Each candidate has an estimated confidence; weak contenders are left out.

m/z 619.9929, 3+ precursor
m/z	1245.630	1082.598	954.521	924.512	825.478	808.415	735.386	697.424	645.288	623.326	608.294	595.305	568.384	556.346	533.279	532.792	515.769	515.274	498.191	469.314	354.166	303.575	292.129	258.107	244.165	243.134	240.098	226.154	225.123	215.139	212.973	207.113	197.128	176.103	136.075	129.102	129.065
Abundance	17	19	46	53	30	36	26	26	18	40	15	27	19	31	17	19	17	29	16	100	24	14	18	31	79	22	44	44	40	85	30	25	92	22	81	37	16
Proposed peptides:
- ELEQLYQEQEVPKPK, probability 0.99
Modified residues: none
Molecular formula: C83H132N20O28
Bond coverage: 9 of 14
From protein: Pyridoxine-5'-phosphate oxidase (PNPO, Q5E9K3)
Residues: 190-204
Taxon: Bos taurus
Identified fragments: y2+ at 244.17 | y4+ at 469.31 | y5+ at 568.38 | y6+ at 697.42 | y7+ at 825.48 | y8+ at 954.52 | y9+ at 1082.60 | y10+ at 1245.63 | y10++ at 623.33 | y13++ at 808.42 | b2+ at 243.13 | y1-H2O+ at 129.10 | y2-H2O+ at 226.15 | y9-H2O++ at 532.79 | y9-NH3++ at 533.28 | y12-NH3++ at 735.39 | b2-H2O+ at 225.12 | b3-H2O+ at 354.17 | b5-H2O+ at 595.31 | a2+ at 215.14 | VP internal at 197.13 | EQ-H2O internal at 240.10 | EQ internal at 258.11 | YQ internal at 292.13 | immonium Y at 136.08

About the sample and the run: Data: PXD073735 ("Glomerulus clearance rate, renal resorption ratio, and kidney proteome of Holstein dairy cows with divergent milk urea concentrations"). organism=Bos taurus. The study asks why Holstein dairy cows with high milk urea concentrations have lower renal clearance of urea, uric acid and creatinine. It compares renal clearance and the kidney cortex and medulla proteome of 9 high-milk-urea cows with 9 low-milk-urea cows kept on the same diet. Peptides were generated by digestion with trypsin. MS used: Q Exactive HF.